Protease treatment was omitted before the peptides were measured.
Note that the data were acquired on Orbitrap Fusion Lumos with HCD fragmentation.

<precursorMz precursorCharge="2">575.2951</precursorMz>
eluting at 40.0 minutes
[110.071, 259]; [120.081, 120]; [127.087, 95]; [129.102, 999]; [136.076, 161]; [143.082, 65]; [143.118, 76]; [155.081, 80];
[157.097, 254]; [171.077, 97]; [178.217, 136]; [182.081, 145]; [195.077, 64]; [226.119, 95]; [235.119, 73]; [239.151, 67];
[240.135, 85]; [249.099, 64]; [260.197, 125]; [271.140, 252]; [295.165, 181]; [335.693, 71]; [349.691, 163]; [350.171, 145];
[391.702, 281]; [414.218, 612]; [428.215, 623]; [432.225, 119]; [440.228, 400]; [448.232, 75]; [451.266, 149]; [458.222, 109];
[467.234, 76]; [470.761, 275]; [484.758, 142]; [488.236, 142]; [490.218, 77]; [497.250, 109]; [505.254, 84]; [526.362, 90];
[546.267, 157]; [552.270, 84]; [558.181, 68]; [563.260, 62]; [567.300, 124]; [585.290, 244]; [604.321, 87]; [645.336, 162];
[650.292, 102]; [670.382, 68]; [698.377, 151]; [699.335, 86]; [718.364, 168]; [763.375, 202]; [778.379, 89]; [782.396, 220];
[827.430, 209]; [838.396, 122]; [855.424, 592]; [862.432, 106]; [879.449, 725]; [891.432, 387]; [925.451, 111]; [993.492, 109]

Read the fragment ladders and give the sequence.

From precursor m/z 575.2951 and charge 2+, the neutral mass comes to 1148.576 Da.

y ladder, starting at 19.018 for water plus a proton, read from the C-terminus:
y1 182.081: +163.063 = Y
y2 295.165: +113.084 = L/I
y3 432.225: +137.060 = H
y4 546.267: +114.042 = N
y5 645.336: +99.069 = V
y6 782.396: +137.060 = H
y7 879.449: +97.053 = P
y8 993.492: +114.043 = N
Final y -> MH+: 156.09 = a gap consistent with R, or G + V

b series, read from the N-terminus, beginning at a proton (1.007):
b ion 157.097: +156.090 = a gap consistent with R, or G + V
b ion 271.140: +114.043 = N
b ion 505.254: +234.114 = a gap consistent with A + Y, or F + S, or H + P
b ion 604.321: +99.067 = V
b ion 718.364: +114.043 = N
b ion 855.424: +137.060 = H
Step from the last b ion to MH+ less water: 276.15 = a gap consistent with L/I + Y

The steps fix [gap 156.090]NPHVNHLY, where a mass stands for residues that they leave open. L stands for leucine or isoleucine, which have the same mass.

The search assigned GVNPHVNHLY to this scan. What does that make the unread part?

Gap 156.090 -> GV (156.090)
Whole peptide: calculated 1148.573 Da, measured 1148.576.

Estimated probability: 99%
Peak identities:
ion	m/z
imm(H)	110.07
a2	129.10
imm(Y)	136.08
b2	157.10
y1	182.08
int PH	235.12
b3	271.14
y2	295.17
y6^2+	391.70
b8^2+	428.22
y3	432.23
y7^2+	440.23
int VNPH	448.23
b9^2+	484.76
int HVNH	488.24
y8^2+	497.25
b5	505.25
y4	546.27
int PHVNH	585.29
b6	604.32
y5	645.34
int PHVNHL	698.38
b7	718.36
y6	782.40
a8	827.43
b8-17	838.40
b8	855.42
y7	879.45
y8	993.49